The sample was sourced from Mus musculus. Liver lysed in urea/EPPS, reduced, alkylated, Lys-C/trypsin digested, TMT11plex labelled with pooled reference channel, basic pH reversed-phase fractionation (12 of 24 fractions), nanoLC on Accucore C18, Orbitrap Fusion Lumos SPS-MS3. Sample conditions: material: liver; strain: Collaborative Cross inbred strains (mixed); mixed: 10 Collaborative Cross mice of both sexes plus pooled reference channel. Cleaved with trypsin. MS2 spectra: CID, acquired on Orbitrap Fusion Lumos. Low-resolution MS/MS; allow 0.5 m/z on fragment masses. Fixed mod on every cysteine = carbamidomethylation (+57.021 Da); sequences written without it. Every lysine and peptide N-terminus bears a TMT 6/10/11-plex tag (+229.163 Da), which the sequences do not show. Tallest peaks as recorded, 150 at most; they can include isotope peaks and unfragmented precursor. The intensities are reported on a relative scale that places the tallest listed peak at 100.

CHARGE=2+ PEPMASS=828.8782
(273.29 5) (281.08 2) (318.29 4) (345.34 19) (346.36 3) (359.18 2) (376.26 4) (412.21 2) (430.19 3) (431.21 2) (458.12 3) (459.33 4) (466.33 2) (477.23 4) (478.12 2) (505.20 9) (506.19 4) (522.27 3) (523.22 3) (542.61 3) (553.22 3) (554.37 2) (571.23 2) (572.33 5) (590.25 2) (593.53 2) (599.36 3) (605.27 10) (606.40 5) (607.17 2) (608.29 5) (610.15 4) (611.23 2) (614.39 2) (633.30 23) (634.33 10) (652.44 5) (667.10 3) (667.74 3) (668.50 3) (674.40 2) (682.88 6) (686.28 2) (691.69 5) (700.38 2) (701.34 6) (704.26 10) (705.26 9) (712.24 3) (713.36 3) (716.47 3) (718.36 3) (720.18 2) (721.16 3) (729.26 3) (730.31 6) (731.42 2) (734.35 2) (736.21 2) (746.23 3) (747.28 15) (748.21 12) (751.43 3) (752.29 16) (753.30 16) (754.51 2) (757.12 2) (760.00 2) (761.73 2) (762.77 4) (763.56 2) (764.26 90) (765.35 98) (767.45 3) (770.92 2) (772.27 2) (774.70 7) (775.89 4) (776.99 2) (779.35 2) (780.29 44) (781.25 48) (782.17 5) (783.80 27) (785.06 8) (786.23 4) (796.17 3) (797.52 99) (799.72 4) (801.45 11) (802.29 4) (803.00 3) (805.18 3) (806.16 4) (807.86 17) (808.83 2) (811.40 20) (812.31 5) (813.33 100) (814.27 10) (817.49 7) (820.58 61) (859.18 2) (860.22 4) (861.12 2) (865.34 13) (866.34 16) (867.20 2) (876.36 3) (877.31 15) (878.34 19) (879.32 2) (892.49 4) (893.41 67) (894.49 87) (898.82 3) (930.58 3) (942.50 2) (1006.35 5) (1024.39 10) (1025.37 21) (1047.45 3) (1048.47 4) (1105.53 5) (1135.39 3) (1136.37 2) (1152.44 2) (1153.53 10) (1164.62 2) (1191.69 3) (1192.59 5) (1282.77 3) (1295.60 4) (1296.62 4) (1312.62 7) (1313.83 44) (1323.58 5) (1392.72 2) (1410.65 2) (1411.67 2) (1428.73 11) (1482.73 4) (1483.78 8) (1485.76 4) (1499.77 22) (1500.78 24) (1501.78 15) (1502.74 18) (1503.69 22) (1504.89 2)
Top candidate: DCQFLPGGSMCR
Certainty: 0.99
Modifications: only the fixed ones | Formula: C65[13C]4H110N19[15N]O21S3 | Backbone bonds with an ion: 9 of 11 | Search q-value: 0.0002 | Residues whose order the peaks leave open: P6-G7, M10-C11
Explained peaks: 553.22 [y4], 610.15 [y5], 764.26 [y7], 877.31 [y8], 1024.39 [y9], 1152.44 [y10], 1312.62 [y11], 345.34 [b1], 505.20 [b2], 633.30 [b3], 780.29 [b4], 893.41 [b5], 1047.45 [b7], 1191.69 [b9], 1482.73 [b11], 747.28 [y7-NH3], 876.36 [b5-NH3], 477.23 [a2], 605.27 [a3], 752.29 [a4], 865.34 [a5], 611.23 [y5 M+1], 634.33 [b3 M+1]